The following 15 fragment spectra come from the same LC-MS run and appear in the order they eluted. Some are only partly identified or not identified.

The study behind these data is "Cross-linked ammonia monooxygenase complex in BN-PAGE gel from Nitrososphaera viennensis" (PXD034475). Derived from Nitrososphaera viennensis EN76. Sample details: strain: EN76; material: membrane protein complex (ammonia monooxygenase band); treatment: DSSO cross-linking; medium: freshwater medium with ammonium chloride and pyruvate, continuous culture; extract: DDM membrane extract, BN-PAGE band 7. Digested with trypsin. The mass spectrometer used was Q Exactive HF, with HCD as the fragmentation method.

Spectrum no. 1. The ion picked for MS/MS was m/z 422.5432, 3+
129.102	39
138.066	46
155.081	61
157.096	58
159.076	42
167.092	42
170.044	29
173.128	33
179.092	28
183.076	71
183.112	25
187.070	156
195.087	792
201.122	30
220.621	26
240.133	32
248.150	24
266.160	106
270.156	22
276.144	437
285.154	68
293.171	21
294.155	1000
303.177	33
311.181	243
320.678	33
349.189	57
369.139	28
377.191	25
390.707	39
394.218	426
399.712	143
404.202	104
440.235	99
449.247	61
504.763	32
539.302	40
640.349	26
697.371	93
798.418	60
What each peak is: y2 +QR 303.177, y3 +H 440.235, y3++ 220.621, y4 +V 539.302, y4++ 270.156, y5 +T 640.349, y5++ 320.678, y6 +G 697.371, y6++ 349.189, y7 +T 798.418, y7++ 399.712, y8++ +V 449.247, y9++ +E(-h2o) 504.763, b4 369.139, y7-H2O++ 390.707, b2-H2O 183.076
Proposed peptide: EAGE(-h2o)VTGTVHQR
Match probability: 80%
Runners-up: E(-h2o)AGEVTGTVHQR - 10%
These differ only in where the modification sits.

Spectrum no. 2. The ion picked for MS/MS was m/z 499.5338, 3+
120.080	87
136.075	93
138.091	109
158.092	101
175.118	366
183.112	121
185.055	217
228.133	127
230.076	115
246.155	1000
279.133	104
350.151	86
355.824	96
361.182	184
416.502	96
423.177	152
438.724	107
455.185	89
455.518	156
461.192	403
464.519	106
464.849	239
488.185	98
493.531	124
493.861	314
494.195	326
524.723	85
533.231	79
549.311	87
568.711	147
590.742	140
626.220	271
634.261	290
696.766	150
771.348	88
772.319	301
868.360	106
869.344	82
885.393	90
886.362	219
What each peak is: y1 +R 175.118, y2 +A 246.155, y3 +D 361.182, y10++ 590.742, y11++ +S 634.261, y11+++ 423.177, y12+++ +N 461.192, b2 +DN 230.076, y1-NH3 158.092, p-H2O+++ 493.531, p-NH3+++ 493.861, p-NH3+++ isotope 494.195
Proposed peptide: DNSDQIVNPDDAR and a calcium ion in place of two protons (+37.947 Da), position not fixed by the fragments
Match probability: 40%

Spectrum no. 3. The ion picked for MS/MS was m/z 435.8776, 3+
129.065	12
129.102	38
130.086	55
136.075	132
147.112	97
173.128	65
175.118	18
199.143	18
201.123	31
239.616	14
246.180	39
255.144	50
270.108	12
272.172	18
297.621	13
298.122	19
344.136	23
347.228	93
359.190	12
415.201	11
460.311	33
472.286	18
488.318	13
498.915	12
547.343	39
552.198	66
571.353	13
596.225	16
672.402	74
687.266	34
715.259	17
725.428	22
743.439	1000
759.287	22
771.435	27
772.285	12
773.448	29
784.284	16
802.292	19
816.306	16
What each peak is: y1 +K 147.112, y2 +V 246.180, y3 +T 347.228, y4 +I 460.311, y5 +S 547.343, b2 +AG 129.065, b6 596.225, b7 +Y 759.287, y1-H2O 129.102, y1-NH3 130.086, Y immonium 136.075
Proposed peptide: AGQTVDYSITVK, carrying an aluminium ion in place of three protons (+23.958 Da) at an undetermined site
Match probability: 90%

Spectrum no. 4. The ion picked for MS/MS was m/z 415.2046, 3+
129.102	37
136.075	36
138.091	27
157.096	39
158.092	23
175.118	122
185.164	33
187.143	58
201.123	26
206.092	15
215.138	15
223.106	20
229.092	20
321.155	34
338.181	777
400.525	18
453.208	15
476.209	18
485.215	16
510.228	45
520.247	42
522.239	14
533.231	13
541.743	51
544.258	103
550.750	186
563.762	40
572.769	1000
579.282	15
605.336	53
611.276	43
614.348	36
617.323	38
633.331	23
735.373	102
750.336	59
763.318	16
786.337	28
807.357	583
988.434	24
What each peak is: -
Proposed peptide: no peptide assigned

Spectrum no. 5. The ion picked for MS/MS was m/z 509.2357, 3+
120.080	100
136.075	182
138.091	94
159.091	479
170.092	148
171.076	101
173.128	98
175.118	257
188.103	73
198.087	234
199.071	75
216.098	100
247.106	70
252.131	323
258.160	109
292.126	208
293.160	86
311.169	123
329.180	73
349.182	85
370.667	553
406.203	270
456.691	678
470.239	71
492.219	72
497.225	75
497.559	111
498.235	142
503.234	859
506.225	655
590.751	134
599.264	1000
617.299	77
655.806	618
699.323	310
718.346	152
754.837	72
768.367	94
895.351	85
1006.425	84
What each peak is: y1 +R 175.118, y3 +SS 349.182, y4 +G 406.203, y5++ +P 252.131, y6 +N 617.299, y7 +T 718.346, y9++ +GD(na) 456.691, y10++ +V 506.225, y11++ +W 599.264, y12++ +I 655.806, y13++ +S 699.323, b2 +QS 216.098, b3 +I 329.180, y9-NH3 895.351, y11-NH3++ 590.751, b2-H2O 198.087, b2-NH3 199.071, b3-H2O 311.169, b4-NH3 498.235, b9-NH3 1006.425, a2 188.103, p-H2O+++ 503.234, W immonium 159.091
Proposed peptide: QSIWVGDTNPGSSR + a sodium ion in place of a proton (+21.982 Da) (site open)
Match probability: 90%

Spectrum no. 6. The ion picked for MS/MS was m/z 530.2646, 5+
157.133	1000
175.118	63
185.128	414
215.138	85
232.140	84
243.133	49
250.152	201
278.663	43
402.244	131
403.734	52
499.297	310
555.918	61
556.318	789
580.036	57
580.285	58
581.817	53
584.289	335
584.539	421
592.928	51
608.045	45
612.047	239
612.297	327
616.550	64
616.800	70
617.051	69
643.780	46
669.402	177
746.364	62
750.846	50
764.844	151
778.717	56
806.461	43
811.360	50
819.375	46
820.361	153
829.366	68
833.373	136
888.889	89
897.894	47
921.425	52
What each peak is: -
Proposed peptide: unassigned

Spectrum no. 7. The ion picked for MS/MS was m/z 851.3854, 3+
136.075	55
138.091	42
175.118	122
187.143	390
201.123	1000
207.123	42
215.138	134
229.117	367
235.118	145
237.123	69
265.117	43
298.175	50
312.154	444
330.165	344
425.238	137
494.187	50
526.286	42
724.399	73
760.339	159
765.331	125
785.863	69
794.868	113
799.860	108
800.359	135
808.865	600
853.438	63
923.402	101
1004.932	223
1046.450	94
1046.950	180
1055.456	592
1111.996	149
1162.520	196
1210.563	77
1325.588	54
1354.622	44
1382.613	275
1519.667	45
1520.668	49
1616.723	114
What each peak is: y1 +R 175.118, y6 724.399, y7 +E 853.438, y11 1210.563, y12 +D 1325.588, y13 +G 1382.613, y14 +H 1519.667, y14++ 760.339, y15 +P 1616.723, y15++ 808.865, y17++ +ND 923.402, y18++ +Y 1004.932, y19++ +T 1055.456, y20++ +I 1111.996, y21++ +T 1162.520, b2 +DI 229.117, b3 +T 330.165, y15-H2O++ 799.860, y15-NH3++ 800.359, y19-H2O++ 1046.450, y19-NH3++ 1046.950, b3-H2O 312.154, b4-H2O 425.238, b5-H2O 526.286, a2 201.123, internal IT-CO 187.143, internal PH-CO 207.123, internal IT 215.138, internal PH 235.118, internal TY-CO 237.123, internal TY 265.117, internal TYND 494.187, Y immonium 136.075, y14 isotope 1520.668
Proposed peptide: DITITYNDPHGDS(fo)NGAETFTSIR
Match probability: 85%
Modified residues: formylation on S13 | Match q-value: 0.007 | Order not fixed by the main ion series: D1-I2, N7-D8, S13-A16, T18-I22

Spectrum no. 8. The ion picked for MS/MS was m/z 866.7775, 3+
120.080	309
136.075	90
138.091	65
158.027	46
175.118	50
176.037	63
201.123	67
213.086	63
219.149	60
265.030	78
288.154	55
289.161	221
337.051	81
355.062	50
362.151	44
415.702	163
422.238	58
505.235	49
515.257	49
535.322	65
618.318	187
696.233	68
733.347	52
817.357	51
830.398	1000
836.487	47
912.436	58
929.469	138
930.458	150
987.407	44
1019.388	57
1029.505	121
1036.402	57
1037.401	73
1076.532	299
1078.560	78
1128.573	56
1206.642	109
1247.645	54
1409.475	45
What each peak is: -
Proposed peptide: none found

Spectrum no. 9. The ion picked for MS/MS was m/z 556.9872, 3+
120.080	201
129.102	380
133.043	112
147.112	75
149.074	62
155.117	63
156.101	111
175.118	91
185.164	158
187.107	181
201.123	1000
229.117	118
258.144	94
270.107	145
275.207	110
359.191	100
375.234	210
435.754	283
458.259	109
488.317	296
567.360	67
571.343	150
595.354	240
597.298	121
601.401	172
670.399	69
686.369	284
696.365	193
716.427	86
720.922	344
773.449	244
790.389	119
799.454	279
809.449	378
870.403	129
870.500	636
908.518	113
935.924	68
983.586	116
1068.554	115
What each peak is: -
Proposed peptide: unknown

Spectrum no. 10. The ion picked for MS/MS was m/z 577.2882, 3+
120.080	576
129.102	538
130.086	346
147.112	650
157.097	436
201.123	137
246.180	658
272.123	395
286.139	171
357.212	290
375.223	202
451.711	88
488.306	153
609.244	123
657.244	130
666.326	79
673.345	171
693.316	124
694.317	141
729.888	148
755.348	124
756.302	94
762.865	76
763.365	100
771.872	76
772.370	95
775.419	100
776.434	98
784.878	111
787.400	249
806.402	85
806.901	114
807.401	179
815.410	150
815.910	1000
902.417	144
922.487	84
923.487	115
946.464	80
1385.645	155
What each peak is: -
Proposed peptide: not identified

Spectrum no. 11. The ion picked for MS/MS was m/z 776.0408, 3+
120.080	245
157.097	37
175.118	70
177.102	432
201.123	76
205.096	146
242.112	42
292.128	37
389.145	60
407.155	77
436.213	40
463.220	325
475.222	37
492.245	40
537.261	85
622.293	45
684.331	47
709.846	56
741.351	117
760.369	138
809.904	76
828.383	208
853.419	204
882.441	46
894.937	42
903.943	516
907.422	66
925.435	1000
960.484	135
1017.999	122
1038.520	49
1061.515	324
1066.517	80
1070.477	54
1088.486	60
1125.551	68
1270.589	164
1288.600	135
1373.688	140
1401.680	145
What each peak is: -
Proposed peptide: no reliable match

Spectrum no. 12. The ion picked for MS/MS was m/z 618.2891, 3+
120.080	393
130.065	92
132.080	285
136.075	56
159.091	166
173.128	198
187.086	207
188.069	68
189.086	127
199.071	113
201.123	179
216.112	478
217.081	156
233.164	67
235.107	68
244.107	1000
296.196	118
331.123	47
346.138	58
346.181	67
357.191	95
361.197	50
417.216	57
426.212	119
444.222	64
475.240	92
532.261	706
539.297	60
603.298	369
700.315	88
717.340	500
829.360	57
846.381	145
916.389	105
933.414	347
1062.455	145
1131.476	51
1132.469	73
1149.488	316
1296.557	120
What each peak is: y2 +RW 361.197, y3 +N 475.240, y4 +G 532.261, y5 +A 603.298, y6 +N 717.340, y7 +E 846.381, y8 +S 933.414, y9 +E 1062.455, y10 +S 1149.488, y11 +F 1296.557, b2 +GW 244.107, b3 +L 357.191, b4 +S 444.222, y1-H2O 187.086, y6-NH3 700.315, y7-NH3 829.360, y8-NH3 916.389, y10-H2O 1131.476, y10-NH3 1132.469, b4-H2O 426.212, b5-H2O 539.297, a2 216.112, internal LS-CO 173.128, internal SE-CO 189.086, internal SE-H2O 199.071, internal LS 201.123, internal SE 217.081, internal FS 235.107, internal SEN 331.123, F immonium 120.080, W immonium 159.091
Proposed peptide: GWLSLFSESENAGNRW
Match probability: 99%
Modified residues: none | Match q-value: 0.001 | Termini: one end was not made by the enzyme | Order not fixed by the main ion series: G1-W2, R15-W16

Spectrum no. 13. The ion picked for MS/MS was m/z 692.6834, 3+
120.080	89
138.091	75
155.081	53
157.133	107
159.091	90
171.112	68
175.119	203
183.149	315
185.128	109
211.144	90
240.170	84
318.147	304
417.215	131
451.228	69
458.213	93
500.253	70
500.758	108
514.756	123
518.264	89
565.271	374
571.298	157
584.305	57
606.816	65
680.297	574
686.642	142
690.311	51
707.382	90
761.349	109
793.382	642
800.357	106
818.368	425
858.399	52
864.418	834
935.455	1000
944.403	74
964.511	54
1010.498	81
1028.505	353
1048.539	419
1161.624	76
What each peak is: y1 +R 175.119, y3 +FE 451.228, y4 +N 565.271, y5 +D 680.297, y6 +I 793.382, y7 +A 864.418, y8 +A 935.455, y9 +I 1048.539, y10 +I 1161.624, b2 +VA 171.112, b3 +M(ox) 318.147, b4 +V 417.215, b5 +T 518.264, b7 +N(deam)G 690.311, b8 +A 761.349, b9 +G 818.368, b11 +PI 1028.505, b5-H2O 500.253, b9-H2O 800.357, b11-CH4SO 964.511, b11-H2O 1010.498, internal GP 155.081, internal IA-CO 157.133, internal PI-CO 183.149, internal IA 185.128, internal PI 211.144, F immonium 120.080
Proposed peptide: VAM(ox)VTN(deam)GAGPIIAAIDNFER
Match probability: 95%
Modified residues: oxidation on M3 and deamidation on N6 | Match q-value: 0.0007 | Order not fixed by the main ion series: V1-A2, N6-G7, F18-E19

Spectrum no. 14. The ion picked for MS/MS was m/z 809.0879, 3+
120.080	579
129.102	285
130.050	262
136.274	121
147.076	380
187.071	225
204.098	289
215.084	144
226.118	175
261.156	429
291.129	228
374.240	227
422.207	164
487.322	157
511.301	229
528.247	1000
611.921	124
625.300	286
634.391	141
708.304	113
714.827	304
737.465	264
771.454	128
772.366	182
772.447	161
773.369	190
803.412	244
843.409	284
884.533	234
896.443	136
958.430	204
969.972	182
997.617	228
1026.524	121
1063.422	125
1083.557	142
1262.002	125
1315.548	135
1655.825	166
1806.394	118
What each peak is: y2 +NK 261.156, y3 +I 374.240, y4 +L 487.322, y5 +F 634.391, y6 +H 771.454, y7 +L 884.533, y8 +I 997.617, b5 528.247, b6 +P 625.300, b7 +F 772.366, b8 +A 843.409, b9 +D 958.430, b12 +ENN 1315.548, b16++ 896.443, b17++ +F 969.972, b18++ +L 1026.524, y1-H2O 129.102, p-NH3+++ 803.412, internal AD 187.071, internal ILHF 511.301, F immonium 120.080
Proposed peptide: M(ox)LAVD(-h2o)PFADENNLILHFLINK
Match probability: 75%

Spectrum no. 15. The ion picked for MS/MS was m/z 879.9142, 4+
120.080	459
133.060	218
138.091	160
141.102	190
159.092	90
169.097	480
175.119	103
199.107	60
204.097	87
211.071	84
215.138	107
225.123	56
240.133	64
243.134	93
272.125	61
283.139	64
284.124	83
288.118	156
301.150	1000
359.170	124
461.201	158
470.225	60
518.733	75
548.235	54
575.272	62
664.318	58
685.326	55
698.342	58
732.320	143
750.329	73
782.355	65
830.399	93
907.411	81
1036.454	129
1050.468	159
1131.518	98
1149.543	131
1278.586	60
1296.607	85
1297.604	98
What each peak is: y1 +N 133.060, y2 +A 204.097, y3 +P 301.150, y10 1050.468, b2 +EI 243.134, b6 575.272, b9 +GQF 907.411, b10 +E 1036.454, b11 +L 1149.543, b12 +F 1296.607, y3-H2O 283.139, y3-NH3 284.124, b2-H2O 225.123, b5-H2O 470.225, b11-H2O 1131.518, b12-H2O 1278.586, a2 215.138, internal PA-CO 141.102, internal PA 169.097, internal PT 199.107, internal PAA 240.133, internal PFN 359.170, internal PTFD 461.201, internal PTFDS 548.235, F immonium 120.080, b12 isotope 1297.604
Proposed peptide: EIGTSSGQFELFVTTANSPFNPAAPTFDSTTPAN
Match probability: 90%
Modified residues: none | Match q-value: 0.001 | Termini: one end was not made by the enzyme | Order not fixed by the main ion series: E1-I2, G3-S6, G7-F9, V13-A24, P25-T31